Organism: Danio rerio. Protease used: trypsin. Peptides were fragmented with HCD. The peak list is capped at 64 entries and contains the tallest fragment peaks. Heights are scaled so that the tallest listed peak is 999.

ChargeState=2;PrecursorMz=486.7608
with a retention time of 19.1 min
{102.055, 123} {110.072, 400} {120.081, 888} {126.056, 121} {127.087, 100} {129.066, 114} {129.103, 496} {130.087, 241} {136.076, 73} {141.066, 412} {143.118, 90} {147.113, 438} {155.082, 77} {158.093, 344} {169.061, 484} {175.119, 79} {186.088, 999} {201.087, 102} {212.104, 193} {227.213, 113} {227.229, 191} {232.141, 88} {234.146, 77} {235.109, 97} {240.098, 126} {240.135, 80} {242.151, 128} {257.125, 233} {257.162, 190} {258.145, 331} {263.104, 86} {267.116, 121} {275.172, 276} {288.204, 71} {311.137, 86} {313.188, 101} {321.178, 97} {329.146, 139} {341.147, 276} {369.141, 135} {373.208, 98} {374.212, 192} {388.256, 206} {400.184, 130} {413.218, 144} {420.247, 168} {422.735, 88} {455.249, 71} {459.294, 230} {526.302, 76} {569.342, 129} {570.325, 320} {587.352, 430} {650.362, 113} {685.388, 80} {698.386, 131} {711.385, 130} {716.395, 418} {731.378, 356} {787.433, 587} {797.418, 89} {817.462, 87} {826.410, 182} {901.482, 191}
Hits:
1. ANAEQALQK - 99%
Mods: none
Chemical formula: C40H69N13O15
Monoisotopic mass: 971.5036 Da
Intensity explained: 58%
Bonds covered: 8 of 8
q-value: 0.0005
Source protein: Ribosome-binding protein 1a (rrbp1a, B8A4D7)
Organism: Danio rerio
Observed mass: 971.507 Da
Order taken from the database: none
Fragment assignments: 147.113 y1, 275.172 y2, 388.256 y3, 459.294 y4, 587.352 y5, 716.395 y6, 787.433 y7, 901.482 y8, 186.088 b2, 257.125 b3, 826.410 b8, 129.103 y1-H2O, 130.087 y1-NH3, 257.162 y2-H2O, 258.145 y2-NH3, 570.325 y5-NH3, 698.386 y6-H2O, 169.061 b2-NH3, 240.098 b3-NH3, 369.141 b4-NH3, 158.093 a2, 201.087 int(AE), 242.151 int(LQ), 311.137 int(AEQ-H2O), 313.188 int(QAL), 329.146 int(AEQ), 400.184 int(AEQA), 102.055 Imm-E